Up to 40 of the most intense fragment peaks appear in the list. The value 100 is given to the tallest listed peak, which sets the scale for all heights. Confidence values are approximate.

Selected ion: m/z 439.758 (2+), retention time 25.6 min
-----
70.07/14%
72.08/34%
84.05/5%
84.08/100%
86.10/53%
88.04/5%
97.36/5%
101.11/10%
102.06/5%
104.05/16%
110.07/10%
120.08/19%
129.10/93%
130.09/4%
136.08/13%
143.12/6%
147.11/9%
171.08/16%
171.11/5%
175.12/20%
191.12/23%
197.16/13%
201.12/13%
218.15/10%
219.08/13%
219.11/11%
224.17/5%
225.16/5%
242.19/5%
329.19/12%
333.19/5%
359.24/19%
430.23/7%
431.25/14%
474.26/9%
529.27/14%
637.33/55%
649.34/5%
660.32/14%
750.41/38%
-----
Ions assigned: [(84.08, "imm(K-NH3)"), (86.10, "imm(L/I)"), (88.04, "imm(D)"), (101.11, "a1"), (136.08, "imm(Y)"), (175.12, "y1"), (224.17, "b2-H2O"), (225.16, "b2-NH3"), (242.19, "b2"), (359.24, "y3"), (431.25, "precursor-NH3(2+)"), (474.26, "y4"), (637.33, "y5"), (750.41, "y6")]
Possible identities:
- KLYDLAR (99%)
Chemical formula: C40H67N11O11 | Calculated mass: 877.5022 Da | Cleavages seen: 5 of 6 | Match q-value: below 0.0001 | Taxon: Paracoccus denitrificans | Residues the ladder does not order: L5-A6

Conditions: Sample from Paracoccus denitrificans SD1. Experimental condition: material: cells. The digest was prepared with trypsin. Fragmentation: HCD; instrument: Orbitrap Exploris 480.